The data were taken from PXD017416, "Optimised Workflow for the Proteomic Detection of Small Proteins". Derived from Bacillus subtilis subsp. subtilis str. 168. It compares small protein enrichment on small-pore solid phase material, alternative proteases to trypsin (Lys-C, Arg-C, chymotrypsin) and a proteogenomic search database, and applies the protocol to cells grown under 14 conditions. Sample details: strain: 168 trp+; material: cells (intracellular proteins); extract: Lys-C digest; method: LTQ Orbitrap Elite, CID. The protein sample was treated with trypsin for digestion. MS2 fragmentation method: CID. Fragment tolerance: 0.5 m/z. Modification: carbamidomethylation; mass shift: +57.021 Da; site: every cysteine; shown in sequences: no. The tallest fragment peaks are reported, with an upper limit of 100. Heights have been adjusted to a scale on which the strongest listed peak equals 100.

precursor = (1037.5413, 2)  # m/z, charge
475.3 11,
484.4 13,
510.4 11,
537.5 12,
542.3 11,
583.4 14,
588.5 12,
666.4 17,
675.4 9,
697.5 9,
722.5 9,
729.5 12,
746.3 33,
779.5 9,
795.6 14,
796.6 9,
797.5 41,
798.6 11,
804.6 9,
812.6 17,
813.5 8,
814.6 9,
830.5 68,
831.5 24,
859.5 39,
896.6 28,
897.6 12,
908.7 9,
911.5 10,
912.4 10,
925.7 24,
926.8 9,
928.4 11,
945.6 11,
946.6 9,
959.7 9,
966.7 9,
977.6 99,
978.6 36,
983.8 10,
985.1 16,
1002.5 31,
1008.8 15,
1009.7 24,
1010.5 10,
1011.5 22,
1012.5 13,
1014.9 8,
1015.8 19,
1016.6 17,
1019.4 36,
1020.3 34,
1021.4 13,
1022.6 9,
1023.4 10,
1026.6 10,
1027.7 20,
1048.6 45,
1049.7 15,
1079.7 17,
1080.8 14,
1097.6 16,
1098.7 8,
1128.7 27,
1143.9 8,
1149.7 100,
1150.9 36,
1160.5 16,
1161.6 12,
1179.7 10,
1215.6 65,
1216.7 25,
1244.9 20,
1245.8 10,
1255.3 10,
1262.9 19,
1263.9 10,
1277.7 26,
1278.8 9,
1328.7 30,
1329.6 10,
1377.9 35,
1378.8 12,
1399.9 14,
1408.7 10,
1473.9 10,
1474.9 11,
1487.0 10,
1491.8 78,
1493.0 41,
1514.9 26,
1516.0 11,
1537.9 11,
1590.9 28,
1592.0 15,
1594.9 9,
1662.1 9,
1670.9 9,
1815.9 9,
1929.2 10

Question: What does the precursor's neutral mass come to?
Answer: Taking the proton mass 1.00728 off the m/z and then multiplying by 2 gives 2073.068 Da.

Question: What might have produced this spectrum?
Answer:
  LADLAVNDLTAFNQLADAAK | 99%

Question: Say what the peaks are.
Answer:
475.3,y5
588.5,y6
830.5,y8
977.6,y9
1048.6,y10
1149.7,y11
1262.9,y12
1377.9,y13
1491.8,y14
746.3,y14^2
1590.9,y15
1662.1,y16
945.6,y18^2
484.4,b5
583.4,b6
697.5,b7
812.6,b8
925.7,b9
1026.6,b10
1097.6,b11
1244.9,b12
1487.0,b14
1670.9,b16
795.6,b8-NH3
1009.7,b10-NH3
1079.7,b11-H2O
796.6,b8-NH3+i
831.5,y8+i
926.8,b9+i
978.6,y9+i
1010.5,b10-NH3+i
1049.7,y10+i
1080.8,b11-H2O+i
1098.7,b11+i
1150.9,y11+i
1263.9,y12+i
1378.8,y13+i
1493.0,y14+i
1592.0,y15+i

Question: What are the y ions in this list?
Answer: y5, y6, y8, y9, y10, y11, y12, y13, y14, y15, y16 and y18.

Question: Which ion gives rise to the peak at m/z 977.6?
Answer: m/z 977.6 represents y9, namely the last 9 residues (FNQLADAAK), charge 1+.

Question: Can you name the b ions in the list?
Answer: b5, b6, b7, b8, b9, b10, b11, b12, b14 and b16.